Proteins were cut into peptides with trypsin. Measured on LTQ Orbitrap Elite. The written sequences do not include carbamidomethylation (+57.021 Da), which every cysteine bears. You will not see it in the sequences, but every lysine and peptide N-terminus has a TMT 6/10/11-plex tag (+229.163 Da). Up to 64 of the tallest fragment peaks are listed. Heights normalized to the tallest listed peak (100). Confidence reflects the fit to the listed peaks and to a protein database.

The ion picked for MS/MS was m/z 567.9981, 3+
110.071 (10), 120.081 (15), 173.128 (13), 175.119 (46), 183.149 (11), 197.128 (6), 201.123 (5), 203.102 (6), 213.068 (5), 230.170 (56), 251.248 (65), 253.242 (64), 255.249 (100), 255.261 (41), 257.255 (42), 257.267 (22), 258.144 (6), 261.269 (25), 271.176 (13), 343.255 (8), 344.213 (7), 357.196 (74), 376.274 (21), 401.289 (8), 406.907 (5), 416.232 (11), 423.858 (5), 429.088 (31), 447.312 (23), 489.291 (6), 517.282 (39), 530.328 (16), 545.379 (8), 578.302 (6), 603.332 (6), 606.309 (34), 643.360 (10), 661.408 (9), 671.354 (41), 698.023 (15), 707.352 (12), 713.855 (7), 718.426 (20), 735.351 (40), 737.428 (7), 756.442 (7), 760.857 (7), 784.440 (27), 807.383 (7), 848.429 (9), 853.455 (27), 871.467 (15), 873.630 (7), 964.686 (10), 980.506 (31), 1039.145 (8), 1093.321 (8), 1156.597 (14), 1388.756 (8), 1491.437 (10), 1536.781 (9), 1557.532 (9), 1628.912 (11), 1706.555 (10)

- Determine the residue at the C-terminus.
  The residue is lysine (K).

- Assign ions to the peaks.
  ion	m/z
whole tag	230.170
GLS internal	258.144
y1	376.274
b2	416.232
y2	447.312
a3	489.291
b3	517.282
a5	643.360
y4	661.408
b5	671.354
y5	718.426
a6	756.442
b6	784.440
b7-H2O	853.455
b7	871.467
b10	1156.597

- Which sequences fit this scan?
  1. GETPGLSIGDVAK: very high

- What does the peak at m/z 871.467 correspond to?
  m/z 871.467 is due to b7, that is, the first 7 residues (GETPGLS), charge 1+.